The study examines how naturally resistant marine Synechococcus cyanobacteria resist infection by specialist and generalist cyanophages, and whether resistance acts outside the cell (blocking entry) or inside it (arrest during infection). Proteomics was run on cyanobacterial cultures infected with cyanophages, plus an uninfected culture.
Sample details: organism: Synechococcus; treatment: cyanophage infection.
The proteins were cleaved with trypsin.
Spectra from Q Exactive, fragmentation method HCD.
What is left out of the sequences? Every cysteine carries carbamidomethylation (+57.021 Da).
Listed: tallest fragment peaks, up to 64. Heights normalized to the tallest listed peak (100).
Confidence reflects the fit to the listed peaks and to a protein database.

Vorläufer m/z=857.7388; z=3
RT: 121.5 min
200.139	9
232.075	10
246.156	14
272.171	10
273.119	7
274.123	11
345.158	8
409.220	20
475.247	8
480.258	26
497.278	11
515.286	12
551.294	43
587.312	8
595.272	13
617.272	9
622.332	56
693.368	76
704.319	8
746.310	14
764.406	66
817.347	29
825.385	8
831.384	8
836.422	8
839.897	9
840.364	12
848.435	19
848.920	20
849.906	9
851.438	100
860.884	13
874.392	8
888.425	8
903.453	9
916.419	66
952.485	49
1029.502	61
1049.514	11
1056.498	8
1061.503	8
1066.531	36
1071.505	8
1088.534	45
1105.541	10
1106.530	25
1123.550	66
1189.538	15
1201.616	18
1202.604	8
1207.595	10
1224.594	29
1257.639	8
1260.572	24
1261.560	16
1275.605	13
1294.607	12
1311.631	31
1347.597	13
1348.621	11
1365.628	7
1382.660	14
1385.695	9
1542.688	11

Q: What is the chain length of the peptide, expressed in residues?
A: Number of residues: 26.

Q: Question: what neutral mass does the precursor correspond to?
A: Neutral mass = 3 × (m/z − 1.00728) = 2570.195 Da.

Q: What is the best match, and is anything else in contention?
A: AKEAGCEAVICASTGNTSAAAAAYAR 99%

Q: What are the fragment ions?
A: b2 at 200.14; CA internal at 232.08; y2 at 246.16; TGN internal at 273.12; IC internal at 274.12; ICA internal at 345.16; y3 at 409.22; y4 at 480.26; y5 at 551.29; b11++ at 595.27; b6 at 617.27; y6 at 622.33; y7 at 693.37; b7 at 746.31; y8 at 764.41; b8 at 817.35; y9 at 851.44; b17++ at 860.88; a9 at 888.43; b9 at 916.42; y10 at 952.49; b10 at 1029.50; y11 at 1066.53; y12-H2O at 1105.54; y12-NH3 at 1106.53; y12 at 1123.55; b11 at 1189.54; y13 at 1224.59; b12 at 1260.57; y14-NH3 at 1294.61; y14 at 1311.63; b13 at 1347.60; y15-NH3 at 1365.63; y15 at 1382.66; y16 at 1542.69